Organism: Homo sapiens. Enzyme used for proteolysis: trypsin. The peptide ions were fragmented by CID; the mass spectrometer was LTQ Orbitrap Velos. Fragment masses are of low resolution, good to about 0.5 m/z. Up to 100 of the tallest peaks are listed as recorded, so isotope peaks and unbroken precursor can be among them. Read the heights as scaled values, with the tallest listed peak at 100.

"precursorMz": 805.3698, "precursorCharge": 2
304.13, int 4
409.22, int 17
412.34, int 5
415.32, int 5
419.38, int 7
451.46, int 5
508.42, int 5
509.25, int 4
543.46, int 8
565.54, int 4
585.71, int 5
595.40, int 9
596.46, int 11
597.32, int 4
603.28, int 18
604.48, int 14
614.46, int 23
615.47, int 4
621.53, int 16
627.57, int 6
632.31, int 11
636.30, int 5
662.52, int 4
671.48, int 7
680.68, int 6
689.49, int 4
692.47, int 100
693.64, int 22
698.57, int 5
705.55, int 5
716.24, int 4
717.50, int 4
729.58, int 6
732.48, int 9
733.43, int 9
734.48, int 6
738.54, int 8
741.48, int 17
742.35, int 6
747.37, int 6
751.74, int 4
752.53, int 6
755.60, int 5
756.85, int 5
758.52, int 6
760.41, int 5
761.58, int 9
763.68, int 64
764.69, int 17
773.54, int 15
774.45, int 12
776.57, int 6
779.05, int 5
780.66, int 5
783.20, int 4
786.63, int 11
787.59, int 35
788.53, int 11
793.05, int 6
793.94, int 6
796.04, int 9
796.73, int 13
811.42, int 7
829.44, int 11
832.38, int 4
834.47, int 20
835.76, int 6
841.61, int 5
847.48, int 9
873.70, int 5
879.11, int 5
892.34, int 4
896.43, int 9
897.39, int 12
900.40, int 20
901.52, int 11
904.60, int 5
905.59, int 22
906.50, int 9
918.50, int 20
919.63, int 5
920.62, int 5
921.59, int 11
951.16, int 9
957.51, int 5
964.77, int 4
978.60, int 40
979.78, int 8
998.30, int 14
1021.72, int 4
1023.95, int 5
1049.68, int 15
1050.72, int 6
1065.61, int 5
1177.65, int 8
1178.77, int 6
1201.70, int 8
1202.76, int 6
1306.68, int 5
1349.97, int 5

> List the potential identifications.
* EC[+71.0371]EQAGSAAPSVFSR: 0.99

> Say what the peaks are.
304.13 b2; 409.22 y3; 415.32 b3-H2O; 508.42 y4; 543.46 b4-H2O; 595.40 y5; 614.46 b5-H2O; 632.31 b5; 671.48 b6-H2O; 689.49 b6; 692.47 y6; 693.64 y6+i; 763.68 y7; 764.69 y7+i; 776.57 b7; 796.73 p-H2O^2; 829.44 b8-H2O; 834.47 y8; 847.48 b8; 900.40 b9-H2O; 901.52 b9-H2O+i; 904.60 y9-NH3; 918.50 b9; 919.63 b9+i; 921.59 y9; 978.60 y10; 979.78 y10+i; 1049.68 y11; 1050.72 y11+i; 1177.65 y12; 1178.77 y12+i; 1201.70 b12; 1202.76 b12+i; 1306.68 y13

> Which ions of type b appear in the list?
b2, b5, b6, b7, b8, b9 and b12.